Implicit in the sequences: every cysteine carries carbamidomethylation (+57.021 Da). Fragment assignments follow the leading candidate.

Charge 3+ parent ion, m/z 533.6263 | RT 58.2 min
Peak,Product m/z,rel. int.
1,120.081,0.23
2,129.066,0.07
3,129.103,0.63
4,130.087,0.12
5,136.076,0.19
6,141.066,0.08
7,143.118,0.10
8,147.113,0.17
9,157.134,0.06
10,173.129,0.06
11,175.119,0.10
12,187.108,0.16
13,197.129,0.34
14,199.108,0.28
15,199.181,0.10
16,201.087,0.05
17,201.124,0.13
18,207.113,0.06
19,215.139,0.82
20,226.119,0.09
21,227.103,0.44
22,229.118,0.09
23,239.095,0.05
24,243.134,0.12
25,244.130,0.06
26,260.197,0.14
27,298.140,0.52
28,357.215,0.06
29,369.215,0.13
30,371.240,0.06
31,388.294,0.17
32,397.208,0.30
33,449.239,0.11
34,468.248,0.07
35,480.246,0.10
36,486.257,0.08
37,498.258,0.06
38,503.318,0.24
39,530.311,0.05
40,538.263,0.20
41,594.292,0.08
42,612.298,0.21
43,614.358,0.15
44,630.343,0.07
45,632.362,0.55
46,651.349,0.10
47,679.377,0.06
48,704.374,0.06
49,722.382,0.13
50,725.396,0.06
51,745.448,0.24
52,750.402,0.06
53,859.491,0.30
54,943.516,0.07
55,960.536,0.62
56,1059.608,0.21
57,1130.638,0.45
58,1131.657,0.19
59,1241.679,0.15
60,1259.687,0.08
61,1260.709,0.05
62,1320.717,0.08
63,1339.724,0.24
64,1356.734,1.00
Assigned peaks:
* 1356.734 = y12
* 215.139 = a2
* 129.103 = y1-H2O
* 960.536 = y8
* 632.362 = y5
* 298.140 = internal PEA
* 1130.638 = y10
* 227.103 = internal PE
* 859.491 = y7
* 397.208 = internal PEAV
* 199.108 = internal PE-CO
* 503.318 = y4
* 745.448 = y6
* 1339.724 = y12-NH3
* 1059.608 = y9
* 612.298 = internal PEAVTN
* 147.113 = y1
* 388.294 = y3
* 614.358 = y5-H2O
* 1241.679 = y11-H2O
* 260.197 = y2
* 722.382 = b7-H2O
* 201.124 = internal VT
* 243.134 = b2
* 130.087 = y1-NH3
* 1259.687 = y11
* 486.257 = internal LEDK
* 630.343 = y11++
* 943.516 = y8-NH3
* 498.258 = internal PEAVT
* 244.130 = internal DK
* 357.215 = internal DKL
* 173.129 = internal VT-CO
* 530.311 = y9++
* 201.087 = internal EA
Sequences that fit:
#1 ELPEAVTNLEDKLK	99%
Calculated monoisotopic mass: 1597.8563 Da; Precursor mass error: +0.5 ppm; Matched intensity: 74%; Cleavages seen: 12 of 13; Organism: Candida albicans; Stretches of unproven order: E1-L2

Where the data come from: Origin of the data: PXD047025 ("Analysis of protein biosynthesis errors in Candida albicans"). Sampled organism(s): Candida albicans. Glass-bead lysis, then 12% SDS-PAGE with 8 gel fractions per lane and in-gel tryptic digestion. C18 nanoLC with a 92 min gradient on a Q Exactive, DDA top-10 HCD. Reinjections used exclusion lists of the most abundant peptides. Digested with trypsin. Spectra were acquired on Q Exactive.